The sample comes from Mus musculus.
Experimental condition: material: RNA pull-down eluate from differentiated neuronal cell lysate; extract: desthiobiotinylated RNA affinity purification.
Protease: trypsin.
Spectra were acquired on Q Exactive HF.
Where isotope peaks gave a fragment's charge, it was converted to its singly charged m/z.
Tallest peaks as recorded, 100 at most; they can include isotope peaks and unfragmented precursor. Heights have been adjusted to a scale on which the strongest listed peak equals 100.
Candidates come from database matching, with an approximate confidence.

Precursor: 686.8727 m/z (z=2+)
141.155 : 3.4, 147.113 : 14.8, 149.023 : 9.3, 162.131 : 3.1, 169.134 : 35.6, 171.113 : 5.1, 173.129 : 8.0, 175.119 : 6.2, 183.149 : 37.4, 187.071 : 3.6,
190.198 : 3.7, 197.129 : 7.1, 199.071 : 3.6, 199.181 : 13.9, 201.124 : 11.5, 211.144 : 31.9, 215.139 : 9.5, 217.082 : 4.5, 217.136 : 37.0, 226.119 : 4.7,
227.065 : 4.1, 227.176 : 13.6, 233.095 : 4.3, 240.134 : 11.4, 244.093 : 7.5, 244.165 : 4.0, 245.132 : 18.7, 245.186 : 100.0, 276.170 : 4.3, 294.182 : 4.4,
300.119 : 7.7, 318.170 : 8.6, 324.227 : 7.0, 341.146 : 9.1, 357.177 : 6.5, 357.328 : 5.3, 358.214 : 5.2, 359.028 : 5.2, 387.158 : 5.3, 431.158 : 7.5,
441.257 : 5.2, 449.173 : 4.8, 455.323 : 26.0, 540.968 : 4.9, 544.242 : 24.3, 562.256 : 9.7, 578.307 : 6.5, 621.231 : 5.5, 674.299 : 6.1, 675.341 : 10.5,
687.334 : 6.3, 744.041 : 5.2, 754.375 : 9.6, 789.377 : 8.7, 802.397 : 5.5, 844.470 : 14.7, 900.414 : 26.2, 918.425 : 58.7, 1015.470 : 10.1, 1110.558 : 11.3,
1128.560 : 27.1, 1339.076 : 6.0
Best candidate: LMTDTINEPILL - 99%
Chemical formula: C61H105N13O20S; Error: -0.8 ppm; Backbone bonds with an ion: 7 of 11; From protein: Asparagine--tRNA ligase, cytoplasmic (Nars1, Q8BP47); Protein's organism: Mus musculus; Neutral mass: 1371.731 Da
Peak labels:
m/z 245.186: y2
m/z 455.323: y4
m/z 245.132: b2
m/z 562.256: b5
m/z 675.341: b6
m/z 789.377: b7
m/z 918.425: b8
m/z 1015.470: b9
m/z 1128.560: b10
m/z 227.176: y2-H2O
m/z 544.242: b5-H2O
m/z 900.414: b8-H2O
m/z 1110.558: b10-H2O
m/z 217.136: a2
m/z 183.149: internal PI-CO
m/z 197.129: internal TI-H2O
m/z 199.071: internal TD-H2O
m/z 211.144: internal PI
m/z 215.139: internal TI
m/z 217.082: internal TD
m/z 233.095: internal MT
m/z 244.093: internal NE
m/z 324.227: internal PIL
m/z 341.146: internal NEP
m/z 357.177: internal INE
m/z 449.173: internal MTDT